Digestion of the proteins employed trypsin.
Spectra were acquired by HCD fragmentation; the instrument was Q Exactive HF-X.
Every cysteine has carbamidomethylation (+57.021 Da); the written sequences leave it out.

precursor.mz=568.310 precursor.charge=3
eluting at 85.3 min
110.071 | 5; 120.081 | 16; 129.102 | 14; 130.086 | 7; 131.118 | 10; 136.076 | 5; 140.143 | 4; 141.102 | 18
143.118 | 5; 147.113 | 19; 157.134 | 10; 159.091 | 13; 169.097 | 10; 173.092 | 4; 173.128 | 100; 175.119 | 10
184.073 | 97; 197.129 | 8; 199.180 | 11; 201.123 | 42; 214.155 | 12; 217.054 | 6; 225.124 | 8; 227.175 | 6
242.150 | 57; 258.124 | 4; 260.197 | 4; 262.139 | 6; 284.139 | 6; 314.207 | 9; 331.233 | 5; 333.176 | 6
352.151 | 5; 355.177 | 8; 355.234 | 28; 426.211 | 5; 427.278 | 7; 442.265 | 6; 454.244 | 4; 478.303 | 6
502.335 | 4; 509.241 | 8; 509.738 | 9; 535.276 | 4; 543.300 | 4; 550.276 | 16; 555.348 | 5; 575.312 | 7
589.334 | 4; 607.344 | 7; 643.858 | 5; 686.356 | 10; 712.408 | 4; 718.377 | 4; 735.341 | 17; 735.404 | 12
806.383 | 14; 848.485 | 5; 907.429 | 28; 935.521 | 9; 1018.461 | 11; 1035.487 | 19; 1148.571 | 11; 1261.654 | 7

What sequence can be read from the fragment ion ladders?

The precursor's neutral mass is 1701.908 Da, given m/z 568.310 and charge 3+.

y ladder, read from the C-terminal end, beginning with water plus a proton (19.018):
y1 147.113: +128.095 = K
y2 262.139: +115.026 = D
y3 333.176: +71.037 = A
y? 575.312: +242.136 = tentatively E + L/I, or K + N, order unknown
y? 735.341: +160.029 = C(+57.02)
y? 806.383: +71.042 = A
y? 907.429: +101.046 = T
y? 1035.487: +128.058 = Q
y? 1148.571: +113.084 = L/I
y? 1261.654: +113.083 = L/I
Remainder from the last y ion to MH+: 441.26 = a stretch that the mass alone does not identify

Take a proton (1.007) as the start and read the b series from the N-terminus:
b2 201.123: +200.116 = tentatively L/I + S, or T + V, order unknown
b3 314.207: +113.084 = L/I
b4 442.265: +128.058 = Q
b5 555.348: +113.083 = L/I

That gives [200.116]LQLLQTAC[242.136]ADK; these steps do not settle the rest. Any L could be I.

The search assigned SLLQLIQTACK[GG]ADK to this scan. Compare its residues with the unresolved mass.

SL weighs 200.116, for the gap of 200.116.
K[GG] weighs 242.138, for the gap of 242.136.
The whole peptide comes to 1701.908 Da, against 1701.908 measured.

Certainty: 0.99
Peak annotations: 129.102 [y1-H2O]; 130.086 [y1-NH3]; 147.113 [y1]; 173.092 [internal TA]; 173.128 [a2]; 199.180 [internal LL-CO]; 201.123 [b2]; 214.155 [internal LQ-CO]; 227.175 [internal LL]; 242.150 [internal LQ]; 262.139 [y2]; 314.207 [b3]; 333.176 [y3]; 355.234 [internal LLQ]; 442.265 [b4]; 509.241 [y8-H2O(2+)]; 509.738 [y8-NH3(2+)]; 555.348 [b5]; 575.312 [y4]; 686.356 [y11-H2O(2+)]; 735.341 [y5]; 806.383 [y6]; 907.429 [y7]; 1018.461 [y8-NH3]; 1035.487 [y8]; 1148.571 [y9]; 1261.654 [y10]